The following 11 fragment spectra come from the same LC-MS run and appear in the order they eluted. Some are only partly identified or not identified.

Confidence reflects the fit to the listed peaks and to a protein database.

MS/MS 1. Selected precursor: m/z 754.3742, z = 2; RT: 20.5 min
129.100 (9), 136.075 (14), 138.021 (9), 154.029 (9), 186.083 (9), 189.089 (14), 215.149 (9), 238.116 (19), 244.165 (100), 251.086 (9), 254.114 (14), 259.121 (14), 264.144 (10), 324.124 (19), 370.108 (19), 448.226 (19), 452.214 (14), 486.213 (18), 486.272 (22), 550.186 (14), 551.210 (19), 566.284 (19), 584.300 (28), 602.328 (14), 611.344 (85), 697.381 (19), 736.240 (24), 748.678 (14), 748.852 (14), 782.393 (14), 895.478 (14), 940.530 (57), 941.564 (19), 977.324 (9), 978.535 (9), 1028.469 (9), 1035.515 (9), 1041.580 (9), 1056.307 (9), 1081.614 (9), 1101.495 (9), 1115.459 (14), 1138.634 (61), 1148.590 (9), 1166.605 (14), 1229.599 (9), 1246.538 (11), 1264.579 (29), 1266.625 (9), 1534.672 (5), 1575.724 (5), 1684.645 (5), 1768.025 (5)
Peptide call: STT(+79.97)PTPTGSGLAIPK
Confidence: 85%
Precursor error: +0.5 ppm; Backbone bonds with an ion: 5 of 14; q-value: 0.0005; Stretches of unproven order: S1-T2, P6-I13, P14-K15
Fragment matches: y1-18 at 129.100, b2 at 189.089, y2 at 244.165, b3 at 370.108, b5-18 at 550.186, y13-98^2+ at 611.344, y10 at 940.530, y11 at 1041.580, y12 at 1138.634, b13-98 at 1166.605, b13 at 1264.579

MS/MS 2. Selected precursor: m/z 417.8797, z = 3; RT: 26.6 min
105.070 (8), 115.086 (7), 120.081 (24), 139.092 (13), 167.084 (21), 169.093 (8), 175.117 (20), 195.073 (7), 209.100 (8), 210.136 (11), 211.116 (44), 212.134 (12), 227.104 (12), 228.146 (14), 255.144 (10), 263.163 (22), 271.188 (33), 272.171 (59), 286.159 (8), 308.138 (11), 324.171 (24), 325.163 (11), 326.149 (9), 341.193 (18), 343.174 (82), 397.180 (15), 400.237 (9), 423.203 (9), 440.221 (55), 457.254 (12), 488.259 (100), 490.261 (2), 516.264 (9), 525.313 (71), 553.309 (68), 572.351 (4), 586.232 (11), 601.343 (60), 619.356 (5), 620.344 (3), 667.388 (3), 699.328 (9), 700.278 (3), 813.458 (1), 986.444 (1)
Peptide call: ARDPILFS(+79.97)PR
Confidence: 99%
Precursor error: -0.0 ppm; Backbone bonds with an ion: 8 of 9; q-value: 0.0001; Stretches of unproven order: A1-R2
Fragment matches: immonium F at 120.081, y1 at 175.117, b2-18 at 210.136, b2-17 at 211.116, b2 at 228.146, y2-17 at 255.144, y2 at 272.171, b3-18 at 325.163, b3-17 at 326.149, y3-98 at 341.193, b3 at 343.174, b4-17 at 423.203, b4 at 440.221, y4-98 at 488.259, a5 at 525.313, b5 at 553.309, y4 at 586.232, y5-98 at 601.343, y5 at 699.328, b7 at 813.458

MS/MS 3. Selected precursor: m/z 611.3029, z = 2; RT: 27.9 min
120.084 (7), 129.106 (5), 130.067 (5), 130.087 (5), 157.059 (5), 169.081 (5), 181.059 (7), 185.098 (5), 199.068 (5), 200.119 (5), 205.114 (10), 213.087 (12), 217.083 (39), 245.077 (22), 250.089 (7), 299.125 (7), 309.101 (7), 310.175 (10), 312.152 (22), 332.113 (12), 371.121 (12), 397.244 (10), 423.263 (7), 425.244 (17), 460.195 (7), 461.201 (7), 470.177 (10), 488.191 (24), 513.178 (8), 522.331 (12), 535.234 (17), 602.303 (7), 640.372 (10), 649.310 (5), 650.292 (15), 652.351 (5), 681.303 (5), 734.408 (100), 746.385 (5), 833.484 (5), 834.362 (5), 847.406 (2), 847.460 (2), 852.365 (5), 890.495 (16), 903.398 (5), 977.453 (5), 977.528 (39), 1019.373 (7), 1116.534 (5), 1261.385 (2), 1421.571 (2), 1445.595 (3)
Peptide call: DESGVPDVLYK
Confidence: 99%
Precursor error: -1.0 ppm; Backbone bonds with an ion: 7 of 10; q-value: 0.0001; Stretches of unproven order: D1-E2, P6-D7, Y10-K11
Fragment matches: y1-17 at 130.087, internal PD at 213.087, a2 at 217.083, b2 at 245.077, y2 at 310.175, b3 at 332.113, b4-18 at 371.121, y3 at 423.263, b5 at 488.191, y4 at 522.331, precursor-18^2+ at 602.303, y6 at 734.408, y7 at 833.484, y8 at 890.495, y9 at 977.528

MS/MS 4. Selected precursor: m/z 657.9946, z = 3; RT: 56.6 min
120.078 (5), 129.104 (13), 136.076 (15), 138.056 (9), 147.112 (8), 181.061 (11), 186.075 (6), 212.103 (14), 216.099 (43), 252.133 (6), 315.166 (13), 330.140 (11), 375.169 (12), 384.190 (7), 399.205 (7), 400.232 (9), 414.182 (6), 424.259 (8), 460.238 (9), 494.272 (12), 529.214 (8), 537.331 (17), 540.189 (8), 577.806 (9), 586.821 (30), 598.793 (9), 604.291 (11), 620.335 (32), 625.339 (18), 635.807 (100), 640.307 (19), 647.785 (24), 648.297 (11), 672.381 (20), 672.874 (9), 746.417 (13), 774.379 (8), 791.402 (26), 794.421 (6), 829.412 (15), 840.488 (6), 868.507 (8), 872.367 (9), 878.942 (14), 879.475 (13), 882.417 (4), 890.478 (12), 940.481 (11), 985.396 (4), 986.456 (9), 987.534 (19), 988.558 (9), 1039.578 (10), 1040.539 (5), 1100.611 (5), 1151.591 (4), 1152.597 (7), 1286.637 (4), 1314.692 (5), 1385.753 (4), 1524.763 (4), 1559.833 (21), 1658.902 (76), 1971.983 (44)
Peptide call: SQVS(+79.97)FSRLPVGNPNYVK
Confidence: 90%
Not ruled out: SQVSFS(+79.97)RLPVGNPNYVK (prob. 5%)
The doubt is over which residue is modified.
Precursor error: +0.2 ppm; Backbone bonds with an ion: 9 of 16; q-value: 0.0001; Stretches of unproven order: S1-Q2, S4-F5, S6-R7, G11-N12, P13-V16
Fragment matches for the leading candidate: immonium F at 120.078, y1-18 at 129.104, immonium Y at 136.076, y1 at 147.112, internal NP at 212.103, b2 at 216.099, b3 at 315.166, internal PNY at 375.169, b4-98 at 384.190, y9^2+ at 494.272, y5 at 620.335, precursor-98^3+ at 625.339, y12^2+ at 672.381, b7-98 at 774.379, y7 at 791.402, y14^2+ at 829.412, b7 at 872.367, y15^2+ at 878.942, y8 at 890.478, y9 at 987.534, y10 at 1100.611, y14-98 at 1559.833, y15-98 at 1658.902, precursor at 1971.983

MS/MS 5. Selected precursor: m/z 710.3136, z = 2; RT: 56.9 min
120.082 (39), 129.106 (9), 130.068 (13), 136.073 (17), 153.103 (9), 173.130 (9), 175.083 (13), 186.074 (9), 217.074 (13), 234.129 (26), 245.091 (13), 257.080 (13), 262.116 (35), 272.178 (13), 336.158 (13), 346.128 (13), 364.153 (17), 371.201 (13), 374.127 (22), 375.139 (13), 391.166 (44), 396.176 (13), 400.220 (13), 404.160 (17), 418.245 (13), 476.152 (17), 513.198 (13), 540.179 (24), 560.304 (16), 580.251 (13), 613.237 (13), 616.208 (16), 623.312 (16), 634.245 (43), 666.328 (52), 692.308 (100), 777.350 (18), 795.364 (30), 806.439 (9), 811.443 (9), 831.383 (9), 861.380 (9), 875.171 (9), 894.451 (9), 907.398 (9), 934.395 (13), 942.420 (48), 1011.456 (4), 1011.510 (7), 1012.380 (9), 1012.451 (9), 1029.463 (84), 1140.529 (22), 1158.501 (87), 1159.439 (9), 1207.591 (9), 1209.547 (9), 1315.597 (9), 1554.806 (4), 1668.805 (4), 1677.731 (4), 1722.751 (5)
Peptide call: NFESFEQFSER
Confidence: 99%
Precursor error: +1.7 ppm; Backbone bonds with an ion: 5 of 10; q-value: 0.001; Stretches of unproven order: N1-F2, Q7-R11
Fragment matches: immonium F at 120.082, b2-17 at 245.091, b2 at 262.116, b3 at 391.166, y5 at 666.328, y6-18 at 777.350, y6 at 795.364, y7 at 942.420, y8-18 at 1011.456, y8-17 at 1012.451, y8 at 1029.463, y9 at 1158.501

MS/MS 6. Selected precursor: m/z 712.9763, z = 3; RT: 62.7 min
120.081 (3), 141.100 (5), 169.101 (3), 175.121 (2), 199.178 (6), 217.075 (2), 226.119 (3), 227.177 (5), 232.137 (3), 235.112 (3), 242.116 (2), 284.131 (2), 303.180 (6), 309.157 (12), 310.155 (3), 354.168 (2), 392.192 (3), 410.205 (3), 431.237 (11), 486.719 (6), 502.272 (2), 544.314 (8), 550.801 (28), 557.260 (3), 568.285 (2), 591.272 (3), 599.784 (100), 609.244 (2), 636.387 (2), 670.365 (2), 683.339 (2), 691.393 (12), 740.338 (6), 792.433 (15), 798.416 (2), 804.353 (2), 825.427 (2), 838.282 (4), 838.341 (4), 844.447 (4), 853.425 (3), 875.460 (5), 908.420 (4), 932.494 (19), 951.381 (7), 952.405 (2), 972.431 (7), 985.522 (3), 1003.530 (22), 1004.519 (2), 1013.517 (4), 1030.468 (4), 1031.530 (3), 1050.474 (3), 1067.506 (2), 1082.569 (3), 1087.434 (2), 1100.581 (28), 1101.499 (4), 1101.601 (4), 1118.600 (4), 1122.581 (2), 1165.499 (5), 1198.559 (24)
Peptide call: RNDS(+79.97)IDGLVDPAFM(+15.99)SM(+15.99)TR
Confidence: 90%
Precursor error: +2.5 ppm; Backbone bonds with an ion: 5 of 17; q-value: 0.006; Stretches of unproven order: R1-L8, P11-A12, F13-T17
Fragment matches: immonium F at 120.081, y1 at 175.121, y8^2+ at 486.719, b5-98 at 568.285, b7-98 at 740.338, y6 at 804.353, b8-98 at 853.425, b8 at 951.381, y8 at 972.431, b9 at 1050.474, b10-98 at 1067.506, y9 at 1087.434, b10 at 1165.499

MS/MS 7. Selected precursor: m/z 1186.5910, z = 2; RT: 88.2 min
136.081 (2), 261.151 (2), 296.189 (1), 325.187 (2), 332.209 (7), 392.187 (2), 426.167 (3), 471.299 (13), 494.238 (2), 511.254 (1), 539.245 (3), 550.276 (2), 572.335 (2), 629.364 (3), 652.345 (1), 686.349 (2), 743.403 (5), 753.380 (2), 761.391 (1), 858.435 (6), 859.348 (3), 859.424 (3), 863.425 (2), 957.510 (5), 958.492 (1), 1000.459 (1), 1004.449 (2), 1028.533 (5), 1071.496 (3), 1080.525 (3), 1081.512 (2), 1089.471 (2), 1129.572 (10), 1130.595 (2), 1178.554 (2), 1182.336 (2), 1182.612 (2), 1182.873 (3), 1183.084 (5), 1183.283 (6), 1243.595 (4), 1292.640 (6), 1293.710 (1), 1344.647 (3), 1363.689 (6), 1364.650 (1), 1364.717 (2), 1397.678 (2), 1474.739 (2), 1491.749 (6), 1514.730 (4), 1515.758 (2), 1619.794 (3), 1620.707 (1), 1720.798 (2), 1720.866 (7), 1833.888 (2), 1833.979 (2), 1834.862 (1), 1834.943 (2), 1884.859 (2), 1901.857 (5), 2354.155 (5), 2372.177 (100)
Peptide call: FDYILTQQAYTAVDNGTPINK
Confidence: 99%
Precursor error: -0.9 ppm; Backbone bonds with an ion: 16 of 20; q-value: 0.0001; Stretches of unproven order: F1-Y3, P18-I19, N20-K21
Fragment matches: y2 at 261.151, internal PIN at 325.187, b3 at 426.167, y4 at 471.299, a4 at 511.254, b4 at 539.245, y5 at 572.335, y6 at 629.364, b5 at 652.345, y7 at 743.403, b6 at 753.380, y8 at 858.435, b7-18 at 863.425, y9 at 957.510, y10 at 1028.533, b9 at 1080.525, y11 at 1129.572, b10 at 1243.595, y12 at 1292.640, b11 at 1344.647, y13 at 1363.689, b12-18 at 1397.678, y14-17 at 1474.739, y14 at 1491.749, b13 at 1514.730, y15 at 1619.794, y16 at 1720.866, b17-17 at 1884.859, b17 at 1901.857, precursor at 2372.177

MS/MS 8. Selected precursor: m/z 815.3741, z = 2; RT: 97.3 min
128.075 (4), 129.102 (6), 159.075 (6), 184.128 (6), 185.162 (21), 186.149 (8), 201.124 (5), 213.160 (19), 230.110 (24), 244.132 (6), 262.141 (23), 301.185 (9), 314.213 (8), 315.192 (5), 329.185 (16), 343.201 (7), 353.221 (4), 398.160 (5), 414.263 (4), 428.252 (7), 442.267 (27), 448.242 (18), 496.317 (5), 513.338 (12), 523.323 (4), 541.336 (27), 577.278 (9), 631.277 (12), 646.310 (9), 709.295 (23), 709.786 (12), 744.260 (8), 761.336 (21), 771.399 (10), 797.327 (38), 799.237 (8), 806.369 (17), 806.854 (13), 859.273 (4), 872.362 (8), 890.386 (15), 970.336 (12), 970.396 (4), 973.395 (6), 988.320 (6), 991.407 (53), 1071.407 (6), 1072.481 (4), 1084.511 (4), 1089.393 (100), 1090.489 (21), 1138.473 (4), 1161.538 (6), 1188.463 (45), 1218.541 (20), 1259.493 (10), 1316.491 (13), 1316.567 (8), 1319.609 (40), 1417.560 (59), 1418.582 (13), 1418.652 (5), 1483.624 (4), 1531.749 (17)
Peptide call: IVTGAVTEDS(+79.97)ESVDK
Confidence: 90%
Precursor error: +9.5 ppm; Backbone bonds with an ion: 9 of 14; Stretches of unproven order: I1-V2, T7-S10, S12-V13
Fragment matches: y1-18 at 129.102, internal TG at 159.075, a2 at 185.162, internal VT at 201.124, b2 at 213.160, y2-18 at 244.132, y2 at 262.141, b3 at 314.213, internal VTGA at 329.185, y3-18 at 343.201, b4-18 at 353.221, b5 at 442.267, y4 at 448.242, a6 at 513.338, b6-18 at 523.323, b6 at 541.336, y5 at 577.278, y6-98 at 646.310, y13^2+ at 709.295, y7-98 at 761.336, precursor-18^2+ at 806.369, precursor-17^2+ at 806.854, y8-98 at 890.386, y8-18 at 970.336, y9-98 at 991.407, y9-18 at 1071.407, b11-98 at 1084.511, y9 at 1089.393, y10-98 at 1090.489, y11-98 at 1161.538, y10 at 1188.463, y12-98 at 1218.541, y11 at 1259.493, y13-98 at 1319.609, y13 at 1417.560, y14-98 at 1418.652, b14 at 1483.624

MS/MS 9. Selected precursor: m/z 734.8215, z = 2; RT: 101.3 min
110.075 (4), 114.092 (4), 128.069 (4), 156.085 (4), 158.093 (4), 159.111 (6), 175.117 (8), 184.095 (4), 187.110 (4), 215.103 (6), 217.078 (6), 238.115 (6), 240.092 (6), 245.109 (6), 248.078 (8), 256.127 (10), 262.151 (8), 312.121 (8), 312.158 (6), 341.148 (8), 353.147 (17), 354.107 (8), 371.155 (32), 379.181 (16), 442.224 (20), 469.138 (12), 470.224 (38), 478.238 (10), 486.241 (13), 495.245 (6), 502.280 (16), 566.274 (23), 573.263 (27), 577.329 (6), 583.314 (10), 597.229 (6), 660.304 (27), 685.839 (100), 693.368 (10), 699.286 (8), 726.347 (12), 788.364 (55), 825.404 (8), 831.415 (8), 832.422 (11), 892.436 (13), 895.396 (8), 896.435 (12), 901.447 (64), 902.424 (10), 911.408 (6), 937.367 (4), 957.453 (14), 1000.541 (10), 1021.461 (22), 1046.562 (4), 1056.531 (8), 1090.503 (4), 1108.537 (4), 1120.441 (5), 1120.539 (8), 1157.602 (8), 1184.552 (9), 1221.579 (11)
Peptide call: SVS(+79.97)DVIQSSHSSR
Confidence: 70%
Not ruled out: S(+79.97)VSDVIQSSHSSR (prob. 30%)
The doubt is over which residue is modified.
Fragment matches for the leading candidate: y1-17 at 158.093, a2 at 159.111, y1 at 175.117, b2 at 187.110, internal DV at 215.103, b3-98 at 256.127, y2 at 262.151, b3 at 354.107, b4-98 at 371.155, y8-18^2+ at 442.224, b4 at 469.138, b5-98 at 470.224, y4 at 486.241, b6-98 at 583.314, y6 at 660.304, precursor-98^2+ at 685.839, y7 at 788.364, y8 at 901.447, y11-98 at 1184.552

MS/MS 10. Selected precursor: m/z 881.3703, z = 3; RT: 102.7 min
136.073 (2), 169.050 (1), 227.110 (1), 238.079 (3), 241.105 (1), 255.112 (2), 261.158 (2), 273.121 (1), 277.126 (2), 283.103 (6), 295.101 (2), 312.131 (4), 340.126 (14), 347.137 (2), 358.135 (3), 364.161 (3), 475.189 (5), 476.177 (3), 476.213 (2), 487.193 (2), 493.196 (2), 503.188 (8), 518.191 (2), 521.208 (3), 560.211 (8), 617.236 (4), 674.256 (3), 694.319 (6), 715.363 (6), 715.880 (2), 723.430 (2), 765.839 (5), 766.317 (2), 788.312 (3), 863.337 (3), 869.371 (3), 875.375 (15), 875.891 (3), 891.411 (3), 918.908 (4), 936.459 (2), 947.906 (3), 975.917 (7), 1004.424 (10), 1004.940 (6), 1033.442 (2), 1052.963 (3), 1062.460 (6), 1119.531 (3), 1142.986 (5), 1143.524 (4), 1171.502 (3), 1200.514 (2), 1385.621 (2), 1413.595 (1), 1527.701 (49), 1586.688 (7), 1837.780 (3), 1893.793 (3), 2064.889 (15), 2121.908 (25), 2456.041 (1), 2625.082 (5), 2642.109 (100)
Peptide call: EGGGGYGGGGGSYGGSGGGGYGSRPSYGDR
Confidence: 90%
Precursor error: +2.9 ppm; Backbone bonds with an ion: 13 of 29; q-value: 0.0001; Stretches of unproven order: E1-G2, G14-S16, G17-R24, P25-R30
Fragment matches: immonium Y at 136.073, y2-17 at 273.121, b4-18 at 283.103, b5-18 at 340.126, b5 at 358.135, y4-17 at 493.196, b6-18 at 503.188, b6 at 521.208, b7-18 at 560.211, b8-18 at 617.236, b9-18 at 674.256, y6 at 694.319, y18^2+ at 875.375, y19^2+ at 918.908, y21^2+ at 975.917, y22^2+ at 1004.424, y25^2+ at 1142.986, y26^2+ at 1171.502, y14 at 1385.621, y17 at 1586.688, y20 at 1893.793, y23 at 2064.889, y24 at 2121.908, y28 at 2456.041, precursor at 2642.109

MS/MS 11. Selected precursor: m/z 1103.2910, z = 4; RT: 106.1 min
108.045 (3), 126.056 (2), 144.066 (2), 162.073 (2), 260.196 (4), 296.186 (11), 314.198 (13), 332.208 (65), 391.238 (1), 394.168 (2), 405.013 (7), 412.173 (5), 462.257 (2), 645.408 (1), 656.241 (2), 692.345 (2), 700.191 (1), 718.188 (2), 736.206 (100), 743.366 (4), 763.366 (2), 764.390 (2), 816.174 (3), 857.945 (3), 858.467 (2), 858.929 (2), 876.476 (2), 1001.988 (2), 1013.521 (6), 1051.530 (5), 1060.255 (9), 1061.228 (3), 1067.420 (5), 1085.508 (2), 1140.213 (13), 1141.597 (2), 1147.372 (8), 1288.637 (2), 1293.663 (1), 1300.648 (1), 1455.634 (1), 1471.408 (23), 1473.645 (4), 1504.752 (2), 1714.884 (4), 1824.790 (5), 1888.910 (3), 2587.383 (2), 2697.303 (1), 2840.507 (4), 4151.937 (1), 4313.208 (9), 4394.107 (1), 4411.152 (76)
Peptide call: NASTGETM(+15.99)ETPLRS(+79.97)PRPVPSTPPPVPISEFQHLATESDLK
Confidence: 35%
Not ruled out: NASTGETM(+15.99)ET(+79.97)PLRSPRPVPSTPPPVPISEFQHLATESDLK (prob. 20%); NAS(+79.97)TGETM(+15.99)ETPLRSPRPVPSTPPPVPISEFQHLATESDLK (prob. 10%); NASTGETM(+15.99)ETPLRSPRPVPST(+79.97)PPPVPISEFQHLATESDLK (prob. 10%)
The doubt is over which residue is modified.
Fragment matches for the leading candidate: y2 at 260.196, y4 at 462.257, y6 at 692.345, y15^2+ at 857.945, y8-18 at 858.467, y8 at 876.476, y9 at 1013.521, y10 at 1141.597, y11 at 1288.637, y24^2+ at 1293.663, b14-98 at 1473.645, y13 at 1504.752, y15 at 1714.884, b16 at 1824.790

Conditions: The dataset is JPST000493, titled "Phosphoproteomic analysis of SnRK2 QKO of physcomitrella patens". The study looks for phosphoproteins that act downstream of SnRK2 protein kinases in abscisic acid (ABA) signalling in the moss Physcomitrella patens. Phosphoproteomes of a SnRK2 quadruple knockout mutant were measured by label-free LC-MS/MS, presumably alongside wild type. The sample: organism: Physcomitrella patens. Proteins were proteolysed with trypsin. For these measurements the instrument was TripleTOF 5600.